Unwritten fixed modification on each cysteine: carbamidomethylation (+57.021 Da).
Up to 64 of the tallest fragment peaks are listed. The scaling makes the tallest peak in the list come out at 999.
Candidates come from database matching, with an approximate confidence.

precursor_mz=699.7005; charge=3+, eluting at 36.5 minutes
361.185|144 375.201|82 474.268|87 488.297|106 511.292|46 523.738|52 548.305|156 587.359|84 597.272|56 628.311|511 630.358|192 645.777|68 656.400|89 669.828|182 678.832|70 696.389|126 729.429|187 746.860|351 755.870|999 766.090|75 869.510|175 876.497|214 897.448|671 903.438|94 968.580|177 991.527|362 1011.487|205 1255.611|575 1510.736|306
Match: IIFNVPGTPFNPHDSNSLK
Conf.: 90%
Mods: none
Calculated monoisotopic mass: 2096.0691 Da
Mass error: +5.0 ppm
Explained intensity: 64%
Cleavages seen: 6 of 18
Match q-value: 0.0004
Precursor neutral mass: 2096.080 Da
Stretches of unproven order: I1-V5, P6-G7, P9-F10, P12-D14, S15-K19
Ions assigned: {"y5": 548.305, "y8": 897.448, "y9": 1011.487, "y11": 1255.611, "y11(2+)": 628.311, "y12(2+)": 678.832, "y14": 1510.736, "y14(2+)": 755.870, "b5": 587.359, "y12-H2O(2+)": 669.828, "y14-H2O(2+)": 746.860}

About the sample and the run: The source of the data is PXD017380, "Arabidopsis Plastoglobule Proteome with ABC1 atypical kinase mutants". The sample analysed here came from Arabidopsis thaliana. Recorded for this sample: strain: Col-0; time: 2.5 weeks growth; medium: soil, 16 hour photoperiod. Digested with trypsin. MS used: Q Exactive.